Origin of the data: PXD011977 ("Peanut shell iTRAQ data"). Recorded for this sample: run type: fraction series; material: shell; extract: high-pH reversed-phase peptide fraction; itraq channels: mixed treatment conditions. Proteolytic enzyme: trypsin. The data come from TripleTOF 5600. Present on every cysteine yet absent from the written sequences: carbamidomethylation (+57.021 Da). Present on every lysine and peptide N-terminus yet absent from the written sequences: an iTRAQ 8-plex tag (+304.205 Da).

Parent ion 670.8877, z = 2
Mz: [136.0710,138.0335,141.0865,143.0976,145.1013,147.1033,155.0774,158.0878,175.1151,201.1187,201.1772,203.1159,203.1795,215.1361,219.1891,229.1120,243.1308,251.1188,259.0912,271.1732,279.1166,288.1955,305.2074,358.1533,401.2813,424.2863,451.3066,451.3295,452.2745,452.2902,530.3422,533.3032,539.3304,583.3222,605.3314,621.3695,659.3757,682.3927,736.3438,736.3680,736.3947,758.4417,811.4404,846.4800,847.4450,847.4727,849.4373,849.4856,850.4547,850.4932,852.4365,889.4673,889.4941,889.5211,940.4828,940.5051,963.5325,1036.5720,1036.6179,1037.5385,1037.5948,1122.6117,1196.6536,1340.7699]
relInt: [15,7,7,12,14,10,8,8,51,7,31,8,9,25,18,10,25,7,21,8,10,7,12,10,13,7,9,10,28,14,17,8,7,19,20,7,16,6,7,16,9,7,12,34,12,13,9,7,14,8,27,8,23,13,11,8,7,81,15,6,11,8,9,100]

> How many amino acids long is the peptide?
It contains 8 residues.

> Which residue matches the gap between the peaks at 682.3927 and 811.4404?
Gap of 129.0477 observed, consistent with residue mass 129.0426 for glutamate (E).

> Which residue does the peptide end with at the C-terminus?
It is arginine (R).

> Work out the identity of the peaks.
y3+	401.2813
y5+	659.3757
y6+	758.4417
y7+	889.4941
b1+	452.2745
b2+	583.3222
b3+	682.3927
b4+	811.4404
b5+	940.4828
y2-NH3+	271.1732
a1+	424.2863

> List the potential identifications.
{"FMVEELLR": "99%"}

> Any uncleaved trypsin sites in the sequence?
Count: 0.

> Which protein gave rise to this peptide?
Carboxypeptidase (Ahy_A04g019925, A0A445DGQ5), residues 339 to 346 (other genes whose proteins hold it: 1).

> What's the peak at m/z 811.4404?
m/z 811.4404 corresponds to b4+, i.e. the first 4 residues (FMVE), charge 1+.

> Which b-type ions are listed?
b1, b2, b3, b4 and b5.